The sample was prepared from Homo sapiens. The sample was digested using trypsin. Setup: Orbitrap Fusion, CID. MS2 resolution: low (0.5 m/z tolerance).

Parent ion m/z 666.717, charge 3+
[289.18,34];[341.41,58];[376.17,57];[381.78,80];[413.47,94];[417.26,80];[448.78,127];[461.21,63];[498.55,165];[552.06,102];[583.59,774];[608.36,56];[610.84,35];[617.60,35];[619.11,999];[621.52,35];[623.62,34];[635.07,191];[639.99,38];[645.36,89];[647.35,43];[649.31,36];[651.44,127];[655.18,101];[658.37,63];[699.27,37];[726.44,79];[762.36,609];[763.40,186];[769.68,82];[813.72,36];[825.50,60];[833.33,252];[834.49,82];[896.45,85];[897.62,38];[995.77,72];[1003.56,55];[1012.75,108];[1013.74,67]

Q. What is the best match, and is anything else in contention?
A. (tmt)-VGLQVVAVK(ac)APGFGDNR (0.99)

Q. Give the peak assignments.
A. 289.18 -> y2+ | 461.21 -> y4+ | 608.36 -> y5+ | 762.36 -> y7+ | 381.78 -> y7++ | 833.33 -> y8+ | 417.26 -> y8++ | 1003.56 -> y9+ | 552.06 -> y10++ | 726.44 -> b5+ | 825.50 -> b6+ | 413.47 -> b6++ | 896.45 -> b7+ | 448.78 -> b7++ | 995.77 -> b8+ | 498.55 -> b8++ | 583.59 -> b9++ | 619.11 -> b10++ | 769.68 -> b13++ | 647.35 -> y6-H2O+ | 658.37 -> b11-H2O++ | 763.40 -> y7+ isotope | 834.49 -> y8+ isotope | 897.62 -> b7+ isotope